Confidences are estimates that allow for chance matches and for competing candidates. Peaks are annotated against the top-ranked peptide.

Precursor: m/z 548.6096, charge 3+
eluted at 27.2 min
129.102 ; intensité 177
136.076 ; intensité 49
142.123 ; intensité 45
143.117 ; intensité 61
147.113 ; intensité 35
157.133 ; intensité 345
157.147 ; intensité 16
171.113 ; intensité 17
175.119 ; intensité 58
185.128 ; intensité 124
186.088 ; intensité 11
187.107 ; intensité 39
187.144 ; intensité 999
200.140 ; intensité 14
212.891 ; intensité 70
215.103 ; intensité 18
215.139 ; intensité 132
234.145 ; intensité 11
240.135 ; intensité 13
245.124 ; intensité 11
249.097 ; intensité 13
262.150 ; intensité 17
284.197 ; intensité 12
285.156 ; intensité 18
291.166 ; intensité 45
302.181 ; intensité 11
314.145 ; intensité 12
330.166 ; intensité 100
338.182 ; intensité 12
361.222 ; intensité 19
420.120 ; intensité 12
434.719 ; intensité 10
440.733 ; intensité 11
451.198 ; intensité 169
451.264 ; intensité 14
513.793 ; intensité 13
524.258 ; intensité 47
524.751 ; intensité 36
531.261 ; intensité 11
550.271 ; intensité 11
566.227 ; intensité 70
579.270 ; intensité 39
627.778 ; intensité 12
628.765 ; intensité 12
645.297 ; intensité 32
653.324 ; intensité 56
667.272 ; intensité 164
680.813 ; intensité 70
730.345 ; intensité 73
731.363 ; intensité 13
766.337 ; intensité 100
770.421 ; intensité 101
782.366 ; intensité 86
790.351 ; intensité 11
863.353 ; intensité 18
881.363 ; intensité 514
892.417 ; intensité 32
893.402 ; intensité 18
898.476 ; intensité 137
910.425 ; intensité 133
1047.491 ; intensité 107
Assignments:
y1	175.119
y2	262.150
y3	361.222
y5	653.324
y6	782.366
y7	910.425
y8	1047.491
y10++	645.297
y11++	680.813
y12++	730.345
b2	185.128
b3	284.197
y2-NH3	245.124
y7-H2O	892.417
y7-NH3	893.402
y9-H2O++	579.270
b5-H2O	451.264
a2	157.133
VAN internal	285.156
ANQ internal	314.145
immonium Y	136.076
Possible peptides: {"AIVANQHQEEYVSR": "high"}
Chemical formula: C70H110N22O24
Theoretical neutral mass: 1642.8063 Da
Mass error: +0.4 ppm
Protein: Uncharacterized protein (DPMN_123942, A0A9D4JS11)
Protein positions: 1166-1179
Protein's organism: Dreissena polymorpha
Residues the ladder does not order: A1-I2, N5-Q6, E10-Y11

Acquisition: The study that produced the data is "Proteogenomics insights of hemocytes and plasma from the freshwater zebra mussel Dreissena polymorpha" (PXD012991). The sample comes from Dreissena polymorpha. The peptides result from digestion with trypsin. The mass spectrometer used for acquisition was Q Exactive.